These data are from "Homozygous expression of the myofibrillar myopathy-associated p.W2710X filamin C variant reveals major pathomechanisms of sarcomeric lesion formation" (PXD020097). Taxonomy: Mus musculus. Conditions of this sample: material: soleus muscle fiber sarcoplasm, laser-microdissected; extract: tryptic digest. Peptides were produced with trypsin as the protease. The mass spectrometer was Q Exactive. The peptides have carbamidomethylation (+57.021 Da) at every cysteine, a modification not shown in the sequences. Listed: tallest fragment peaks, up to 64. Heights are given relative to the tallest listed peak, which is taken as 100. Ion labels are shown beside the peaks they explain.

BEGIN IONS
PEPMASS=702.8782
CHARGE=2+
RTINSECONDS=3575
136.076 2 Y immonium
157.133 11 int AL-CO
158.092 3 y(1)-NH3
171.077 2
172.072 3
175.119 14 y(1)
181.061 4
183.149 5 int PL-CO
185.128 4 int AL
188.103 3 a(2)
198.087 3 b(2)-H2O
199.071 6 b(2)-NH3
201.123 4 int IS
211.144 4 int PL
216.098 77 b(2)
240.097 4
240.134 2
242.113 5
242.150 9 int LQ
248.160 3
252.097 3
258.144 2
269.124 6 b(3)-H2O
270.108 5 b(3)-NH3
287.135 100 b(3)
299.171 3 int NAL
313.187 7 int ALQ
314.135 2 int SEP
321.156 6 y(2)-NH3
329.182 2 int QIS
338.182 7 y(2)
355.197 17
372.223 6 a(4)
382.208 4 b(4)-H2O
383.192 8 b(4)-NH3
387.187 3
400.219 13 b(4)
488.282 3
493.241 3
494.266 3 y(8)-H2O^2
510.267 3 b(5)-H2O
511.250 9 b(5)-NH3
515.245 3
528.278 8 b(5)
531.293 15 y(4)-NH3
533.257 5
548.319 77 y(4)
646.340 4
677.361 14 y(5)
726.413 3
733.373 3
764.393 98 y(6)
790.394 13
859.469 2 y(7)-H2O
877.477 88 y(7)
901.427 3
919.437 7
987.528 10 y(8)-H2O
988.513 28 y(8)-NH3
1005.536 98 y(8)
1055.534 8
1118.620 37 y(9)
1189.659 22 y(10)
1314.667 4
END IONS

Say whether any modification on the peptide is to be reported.
No, none.

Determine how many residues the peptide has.
It has 12 residues.

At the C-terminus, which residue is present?
R, arginine.

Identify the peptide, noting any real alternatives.
TNALQISEPLYR
Match probability: 99%

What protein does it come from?
Nebulin (Neb, A0A571BF58), residues 4409 to 4420.

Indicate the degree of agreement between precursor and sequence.
The deviation from the calculated m/z of 702.8777 is +0.7 ppm.

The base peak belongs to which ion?
m/z 287.135 is identified as b(3), representing the first 3 residues (TNA), charge 1+.

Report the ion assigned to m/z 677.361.
m/z 677.361 is assigned as y(5), that is, the last 5 residues (EPLYR), charge 1+.